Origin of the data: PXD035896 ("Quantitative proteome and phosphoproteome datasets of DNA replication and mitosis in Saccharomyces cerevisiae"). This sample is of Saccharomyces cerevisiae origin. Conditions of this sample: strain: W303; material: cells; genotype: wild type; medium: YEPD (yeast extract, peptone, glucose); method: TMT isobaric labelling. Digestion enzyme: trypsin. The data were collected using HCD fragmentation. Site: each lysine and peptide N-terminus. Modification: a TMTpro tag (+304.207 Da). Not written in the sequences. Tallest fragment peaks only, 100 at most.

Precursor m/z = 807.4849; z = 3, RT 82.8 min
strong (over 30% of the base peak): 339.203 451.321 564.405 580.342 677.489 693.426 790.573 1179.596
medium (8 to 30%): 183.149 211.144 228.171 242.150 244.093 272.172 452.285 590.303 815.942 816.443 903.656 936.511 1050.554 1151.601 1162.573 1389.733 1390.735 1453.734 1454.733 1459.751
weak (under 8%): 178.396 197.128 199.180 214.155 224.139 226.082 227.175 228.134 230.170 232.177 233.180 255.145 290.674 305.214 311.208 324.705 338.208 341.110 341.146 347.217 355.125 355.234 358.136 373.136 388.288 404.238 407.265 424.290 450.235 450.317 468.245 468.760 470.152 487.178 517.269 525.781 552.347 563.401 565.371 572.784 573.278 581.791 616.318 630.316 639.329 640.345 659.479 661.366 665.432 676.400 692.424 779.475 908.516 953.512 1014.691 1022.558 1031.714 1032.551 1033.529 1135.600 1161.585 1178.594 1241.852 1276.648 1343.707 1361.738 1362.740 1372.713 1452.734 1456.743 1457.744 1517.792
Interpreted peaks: 183.149 is internal-PL-CO | 199.180 is internal-LI-CO | 211.144 is internal-PL | 214.155 is internal-QI-CO | 226.082 is internal-NE-H2O | 227.175 is internal-LI | 228.134 is internal-IN | 242.150 is internal-QI | 244.093 is internal-NE | 305.214 is whole tag | 339.203 is internal-PLQ | 341.146 is internal-NEP | 355.125 is internal-ENE-H2O | 355.234 is internal-LQL | 358.136 is internal-NEN | 373.136 is internal-ENE | 424.290 is a1 | 451.321 is y1 | 452.285 is b1 | 468.245 is internal-EPLQ | 487.178 is internal-NENE | 552.347 is a2 | 564.405 is y2 | 565.371 is internal-PLQLI | 580.342 is b2 | 659.479 is y3-H2O | 665.432 is a3 | 676.400 is b3-NH3 | 677.489 is y3 | 693.426 is b3 | 790.573 is y4 | 903.656 is y5 | 908.516 is a5 | 936.511 is b5 | 1014.691 is y6-NH3 | 1022.558 is a6 | 1031.714 is y6 | 1032.551 is b6-H2O | 1033.529 is b6-NH3 | 1050.554 is b6 | 1151.601 is a7 | 1161.585 is b7-H2O | 1162.573 is b7-NH3 | 1179.596 is b7 | 1241.852 is y8 | 1276.648 is b8 | 1361.738 is a9 | 1362.740 is a9 isotope | 1372.713 is b9-NH3 | 1389.733 is b9 | 1390.735 is b9 isotope | 1517.792 is b10
Sequence: FQINENEPLQLIILK, 99%
Modified residues: only the fixed ones; Formula: C100[13C]14H188N22[15N]4O30; Theoretical neutral mass: 2419.4336 Da; Error: -0.3 ppm; Explained intensity: 78%; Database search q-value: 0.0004; Protein: Calcipressin-like protein (RCN1, P36054); Protein's organism: Saccharomyces cerevisiae; Neutral mass: 2419.433 Da